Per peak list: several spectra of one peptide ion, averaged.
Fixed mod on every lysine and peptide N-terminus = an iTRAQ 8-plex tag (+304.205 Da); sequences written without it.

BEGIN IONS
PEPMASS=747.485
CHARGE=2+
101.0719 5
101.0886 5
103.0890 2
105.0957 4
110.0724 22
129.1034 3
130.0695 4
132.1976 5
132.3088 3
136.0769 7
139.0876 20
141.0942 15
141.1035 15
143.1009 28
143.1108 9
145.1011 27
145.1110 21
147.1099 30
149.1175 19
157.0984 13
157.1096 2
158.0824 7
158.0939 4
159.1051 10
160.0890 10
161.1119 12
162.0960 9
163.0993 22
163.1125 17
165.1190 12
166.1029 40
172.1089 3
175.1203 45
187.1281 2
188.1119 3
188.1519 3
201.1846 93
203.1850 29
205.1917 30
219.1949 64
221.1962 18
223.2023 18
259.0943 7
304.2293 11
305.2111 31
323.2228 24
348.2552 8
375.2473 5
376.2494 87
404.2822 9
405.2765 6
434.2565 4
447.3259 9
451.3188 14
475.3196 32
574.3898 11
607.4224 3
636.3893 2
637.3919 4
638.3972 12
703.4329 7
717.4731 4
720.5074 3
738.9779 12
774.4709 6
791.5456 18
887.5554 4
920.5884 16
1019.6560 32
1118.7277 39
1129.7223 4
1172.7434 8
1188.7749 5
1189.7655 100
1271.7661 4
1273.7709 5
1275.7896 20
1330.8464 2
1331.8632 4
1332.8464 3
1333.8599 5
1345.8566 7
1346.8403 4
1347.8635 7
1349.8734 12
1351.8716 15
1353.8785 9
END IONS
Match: AVVEALKR
Assignment confidence: confident
Lower-ranked matches: n/a
Modified residues: only the fixed ones
Chemical formula: C53[13C]14H120N18[15N]2O17
Theoretical neutral mass: 1492.9551 Da
Share of listed intensity explained: 28%
Bonds covered: 7 of 7
Taxon: Escherichia coli
Annotation: 157.1096 = y1-18; 158.0939 = y1-17; 175.1203 = y1; 305.2111 = whole tag; 348.2552 = a1; 376.2494 = b1; 447.3259 = a2; 475.3196 = b2; 574.3898 = b3; 607.4224 = y2; 703.4329 = b4; 720.5074 = y3; 738.9779 = parent-17^2+; 774.4709 = b5; 791.5456 = y4; 887.5554 = b6; 920.5884 = y5; 1019.6560 = y6; 1118.7277 = y7

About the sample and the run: Organism of origin: Escherichia coli. These are HCD spectra.